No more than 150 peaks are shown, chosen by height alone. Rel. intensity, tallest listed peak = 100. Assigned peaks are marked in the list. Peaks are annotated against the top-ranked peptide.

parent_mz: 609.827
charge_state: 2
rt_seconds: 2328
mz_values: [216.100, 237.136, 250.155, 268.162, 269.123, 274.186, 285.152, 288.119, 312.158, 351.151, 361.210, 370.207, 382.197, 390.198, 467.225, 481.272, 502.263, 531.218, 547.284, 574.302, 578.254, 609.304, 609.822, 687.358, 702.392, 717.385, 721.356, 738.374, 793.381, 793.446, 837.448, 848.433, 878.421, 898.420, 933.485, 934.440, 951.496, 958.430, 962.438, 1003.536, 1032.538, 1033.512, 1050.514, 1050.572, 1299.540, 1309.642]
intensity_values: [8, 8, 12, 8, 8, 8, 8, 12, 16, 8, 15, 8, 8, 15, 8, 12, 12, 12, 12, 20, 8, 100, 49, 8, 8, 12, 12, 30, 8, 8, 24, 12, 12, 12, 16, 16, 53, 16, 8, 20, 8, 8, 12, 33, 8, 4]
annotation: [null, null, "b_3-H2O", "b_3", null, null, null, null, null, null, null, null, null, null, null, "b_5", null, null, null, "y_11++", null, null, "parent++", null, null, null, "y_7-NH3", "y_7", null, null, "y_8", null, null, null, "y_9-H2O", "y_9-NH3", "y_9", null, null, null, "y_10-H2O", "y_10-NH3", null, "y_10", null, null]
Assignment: APVNVQFTGTGK
Estimated confidence: 90%
Intensity explained: 42%
Cleavages seen: 5 of 11
Order not shown by the fragments: Q6-K12

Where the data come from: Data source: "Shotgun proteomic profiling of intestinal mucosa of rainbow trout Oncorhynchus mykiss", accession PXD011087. The biological source of the sample is Oncorhynchus mykiss. The proteins underwent trypsin digestion. Analysis was carried out on TripleTOF 5600.